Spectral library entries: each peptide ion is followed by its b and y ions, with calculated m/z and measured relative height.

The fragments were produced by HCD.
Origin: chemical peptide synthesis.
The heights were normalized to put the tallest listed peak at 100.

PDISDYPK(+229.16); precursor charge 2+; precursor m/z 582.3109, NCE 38
213.087 / 82 b2;
326.171 / 11 b3;
376.276 / 23 y1;
413.203 / 4 b4;
473.328 / 100 y2;
528.230 / 9 b5;
636.392 / 28 y3;
751.419 / 8 y4;
838.451 / 19 y5;
951.535 / 4 y6;
1066.562 / 4 y7

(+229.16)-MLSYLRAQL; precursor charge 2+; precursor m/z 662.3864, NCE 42
132.102 / 8 y1;
260.160 / 6 y2;
361.211 / 78 b1;
474.295 / 53 b2;
487.299 / 14 y4;
497.291 / 34 b6^2+;
532.810 / 5 b7^2+;
561.327 / 100 b3;
600.383 / 8 y5;
724.390 / 99 b4;
763.446 / 10 y6;
837.474 / 42 b5;
850.478 / 52 y7;
963.562 / 32 y8

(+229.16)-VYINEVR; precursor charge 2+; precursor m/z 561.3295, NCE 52
175.119 / 100 y1;
274.187 / 58 y2;
329.239 / 89 b1;
403.230 / 3 y3;
492.302 / 80 b2;
517.273 / 4 y4;
605.386 / 20 b3;
630.357 / 2 y5;
719.429 / 11 b4;
793.420 / 2 y6

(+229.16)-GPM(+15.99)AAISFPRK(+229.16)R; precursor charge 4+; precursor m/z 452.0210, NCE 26
175.119 / 3 y1;
262.515 / 1 y4^3+;
287.192 / 11 b1;
311.538 / 1 y5^3+;
340.549 / 4 y6^3+;
378.243 / 14 y7^3+;
384.244 / 1 b2;
393.269 / 15 y4^2+;
401.922 / 13 y8^3+;
425.601 / 6 y9^3+;
466.803 / 12 y5^2+;
506.964 / 1 y11^3+;
510.319 / 100 y6^2+;
531.280 / 20 b3;
544.322 / 4 b11^3+;
566.861 / 92 y7^2+;
602.317 / 19 b4;
602.380 / 19 y8^2+;
637.898 / 26 y9^2+;
673.354 / 21 b5;
711.416 / 1 y10^2+;
786.438 / 1 b6

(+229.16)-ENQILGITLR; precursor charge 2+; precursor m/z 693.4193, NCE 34
175.119 / 100 y1;
288.203 / 9 y2;
359.213 / 58 b1;
389.251 / 14 y3;
473.256 / 24 b2;
502.335 / 6 y4;
559.356 / 29 y5;
601.314 / 55 b3;
672.440 / 44 y6;
714.398 / 66 b4;
785.524 / 22 y7;
827.482 / 50 b5;
884.504 / 62 b6;
913.583 / 15 y8;
997.588 / 39 b7;
1027.626 / 48 y9;
1098.636 / 25 b8;
1211.720 / 15 b9

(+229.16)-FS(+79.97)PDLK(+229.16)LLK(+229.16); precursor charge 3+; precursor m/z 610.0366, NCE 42
376.276 / 37 y1;
377.239 / 29 b1;
480.355 / 12 y4^2+;
489.360 / 26 y2;
536.897 / 100 y5^2+;
544.237 / 5 b2;
594.410 / 7 y6^2+;
602.444 / 23 y3;
613.833 / 2 b6^2+;
642.936 / 61 y7^2+;
756.317 / 6 b4;
869.401 / 2 b5;
959.702 / 2 y4

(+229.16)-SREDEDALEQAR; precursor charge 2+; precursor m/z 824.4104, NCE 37
175.119 / 59 y1;
246.156 / 8 y2;
317.202 / 4 b1;
374.215 / 38 y3;
473.303 / 10 b2;
481.225 / 27 b6^2+;
503.257 / 7 y4;
516.743 / 12 b7^2+;
573.285 / 14 b8^2+;
602.346 / 6 b3;
616.341 / 6 y5;
637.807 / 29 b9^2+;
666.313 / 3 y11^2+;
687.378 / 100 y6;
701.836 / 20 b10^2+;
717.373 / 48 b4;
737.355 / 16 b11^2+;
802.405 / 15 y7;
846.415 / 9 b5;
931.448 / 42 y8;
961.442 / 72 b6;
1032.479 / 9 b7;
1046.475 / 12 y9;
1145.564 / 10 b8;
1175.517 / 13 y10;
1274.606 / 24 b9;
1402.665 / 10 b10;
1473.702 / 16 b11

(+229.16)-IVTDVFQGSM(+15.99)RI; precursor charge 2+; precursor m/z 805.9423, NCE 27
288.203 / 3 y2;
343.254 / 76 b1;
442.323 / 47 b2;
543.370 / 14 b3;
579.292 / 10 y5;
658.397 / 100 b4;
707.350 / 6 y6;
740.395 / 29 b11^2+;
757.466 / 22 b5;
854.419 / 11 y7;
904.534 / 15 b6;
953.487 / 43 y8;
1032.593 / 13 b7;
1068.514 / 7 y9;
1169.562 / 21 y10;
1176.646 / 6 b9;
1268.630 / 26 y11